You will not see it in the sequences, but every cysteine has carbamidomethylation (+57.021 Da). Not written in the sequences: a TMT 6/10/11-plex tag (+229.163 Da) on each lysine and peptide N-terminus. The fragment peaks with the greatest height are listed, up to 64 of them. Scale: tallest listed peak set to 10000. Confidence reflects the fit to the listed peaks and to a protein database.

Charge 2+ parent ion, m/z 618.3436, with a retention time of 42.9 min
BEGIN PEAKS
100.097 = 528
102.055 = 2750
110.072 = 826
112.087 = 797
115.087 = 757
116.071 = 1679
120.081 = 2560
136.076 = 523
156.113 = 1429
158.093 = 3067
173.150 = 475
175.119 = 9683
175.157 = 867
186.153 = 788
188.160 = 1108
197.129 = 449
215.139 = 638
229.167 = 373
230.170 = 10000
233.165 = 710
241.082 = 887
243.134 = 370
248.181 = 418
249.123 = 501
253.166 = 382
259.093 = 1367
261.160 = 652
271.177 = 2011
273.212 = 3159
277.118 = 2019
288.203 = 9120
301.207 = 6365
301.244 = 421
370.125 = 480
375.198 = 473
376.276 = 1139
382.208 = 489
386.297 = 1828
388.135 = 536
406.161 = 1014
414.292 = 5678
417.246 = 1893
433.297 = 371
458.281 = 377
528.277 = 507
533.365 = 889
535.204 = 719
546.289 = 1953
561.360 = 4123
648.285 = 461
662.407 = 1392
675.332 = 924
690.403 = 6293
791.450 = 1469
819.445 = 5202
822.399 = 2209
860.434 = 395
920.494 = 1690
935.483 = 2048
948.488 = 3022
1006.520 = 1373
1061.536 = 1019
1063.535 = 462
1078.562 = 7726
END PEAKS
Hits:
#1 AIFEEELR (high)
Mods: only the fixed ones
Monoisotopic mass: 1234.6760 Da
Precursor error: -2.7 ppm
Intensity explained: 80%
Neutral mass: 1234.673 Da
Fragment assignments:
BEGIN PEAKS
100.097 = 528 (?)
102.055 = 2750 (imm(E))
110.072 = 826 (?)
112.087 = 797 (imm(R-NH3))
115.087 = 757 (?)
116.071 = 1679 (?)
120.081 = 2560 (imm(F))
136.076 = 523 (?)
156.113 = 1429 (?)
158.093 = 3067 (y1-NH3)
173.150 = 475 (?)
175.119 = 9683 (y1)
175.157 = 867 (?)
186.153 = 788 (?)
188.160 = 1108 (?)
197.129 = 449 (?)
215.139 = 638 (int(EL-CO))
229.167 = 373 (?)
230.170 = 10000 (cleaved tag)
233.165 = 710 (int(IF-CO))
241.082 = 887 (int(EE-H2O))
243.134 = 370 (int(EL))
248.181 = 418 (?)
249.123 = 501 (int(FE-CO))
253.166 = 382 (?)
259.093 = 1367 (int(EE))
261.160 = 652 (int(IF))
271.177 = 2011 (y2-NH3)
273.212 = 3159 (a1)
277.118 = 2019 (int(FE))
288.203 = 9120 (y2)
301.207 = 6365 (b1)
301.244 = 421 (?)
370.125 = 480 (int(EEE-H2O))
375.198 = 473 (?)
376.276 = 1139 (?)
382.208 = 489 (?)
386.297 = 1828 (a2)
388.135 = 536 (int(EEE))
406.161 = 1014 (int(FEE))
414.292 = 5678 (b2)
417.246 = 1893 (y3)
433.297 = 371 (?)
458.281 = 377 (?)
528.277 = 507 (y4-H2O)
533.365 = 889 (a3)
535.204 = 719 (int(FEEE))
546.289 = 1953 (y4)
561.360 = 4123 (b3)
648.285 = 461 (?)
662.407 = 1392 (a4)
675.332 = 924 (y5)
690.403 = 6293 (b4)
791.450 = 1469 (a5)
819.445 = 5202 (b5)
822.399 = 2209 (y6)
860.434 = 395 (?)
920.494 = 1690 (a6)
935.483 = 2048 (y7)
948.488 = 3022 (b6)
1006.520 = 1373 (?)
1061.536 = 1019 (?)
1063.535 = 462 (?)
1078.562 = 7726 (?)
END PEAKS

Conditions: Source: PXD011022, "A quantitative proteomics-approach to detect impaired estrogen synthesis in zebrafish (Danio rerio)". The specimen is from Danio rerio. Sample conditions: material: testis; time: 21 days exposure. The protease here was trypsin. Recorded on Q Exactive.